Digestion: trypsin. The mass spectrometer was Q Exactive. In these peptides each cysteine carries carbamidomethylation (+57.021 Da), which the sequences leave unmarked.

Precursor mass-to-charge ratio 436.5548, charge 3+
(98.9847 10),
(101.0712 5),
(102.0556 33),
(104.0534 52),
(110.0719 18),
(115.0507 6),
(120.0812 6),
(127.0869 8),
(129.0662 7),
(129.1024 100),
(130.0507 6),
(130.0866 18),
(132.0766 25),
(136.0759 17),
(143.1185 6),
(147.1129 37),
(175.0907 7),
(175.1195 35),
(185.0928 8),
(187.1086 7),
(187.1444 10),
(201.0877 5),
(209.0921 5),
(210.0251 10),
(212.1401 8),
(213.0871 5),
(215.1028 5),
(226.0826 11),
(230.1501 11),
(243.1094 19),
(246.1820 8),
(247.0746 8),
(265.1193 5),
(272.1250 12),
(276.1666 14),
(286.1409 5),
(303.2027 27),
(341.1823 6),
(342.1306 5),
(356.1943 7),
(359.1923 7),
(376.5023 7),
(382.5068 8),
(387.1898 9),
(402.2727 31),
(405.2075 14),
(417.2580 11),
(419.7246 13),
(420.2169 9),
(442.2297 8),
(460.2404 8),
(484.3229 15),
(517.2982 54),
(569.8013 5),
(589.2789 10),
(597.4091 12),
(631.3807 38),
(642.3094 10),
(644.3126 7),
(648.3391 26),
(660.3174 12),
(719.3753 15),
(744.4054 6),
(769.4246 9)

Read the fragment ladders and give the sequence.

The precursor's neutral mass is 1306.643 Da, given m/z 436.5548 and charge 3+.

The y series goes from the C-terminus, and its starting value is water plus a proton (19.018):
y1 147.1129: +128.0951 = K
y2 246.1820: +99.0691 = V
y3 303.2027: +57.0207 = G
y4 402.2727: +99.0700 = V
y5 517.2982: +115.0255 = D
y6 648.3391: +131.0409 = M
y7 719.3753: +71.0362 = A
From the last y ion to the whole peptide (MH+): 588.27 = a gap of unknown composition

b ions: N-terminus first, starting mass one proton (1.007):
b2 230.1501: +229.1428 = a gap that fits K + T (order open)
b3 359.1923: +129.0422 = E
b4 460.2404: +101.0481 = T
b5 589.2789: +129.0385 = E
b6 660.3174: +71.0385 = A

Combined: <gap 229.1428>ETEAMDVGVK. These steps give only the mass of each gap.

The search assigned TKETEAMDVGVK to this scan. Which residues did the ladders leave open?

229.1428: TK, 229.143 by calculation
Whole peptide: calculated 1306.644 Da, measured 1306.643.

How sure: firm
Assignments: y1-H2O (129.1024), y5 (517.2982), imm. M (104.0534), y1 (147.1129), imm. E (102.0556), y4 (402.2727), y3 (303.2027), y6 (648.3391), y1-NH3 (130.0866), y7 (719.3753), internal-DVG (272.1250), b6 (660.3174), b2 (230.1501), b5 (589.2789), b6-H2O (642.3094), y2 (246.1820), b4-H2O (442.2297), b4 (460.2404), b2-H2O (212.1401), b3 (359.1923), b3-H2O (341.1823), b5-H2O²⁺ (286.1409)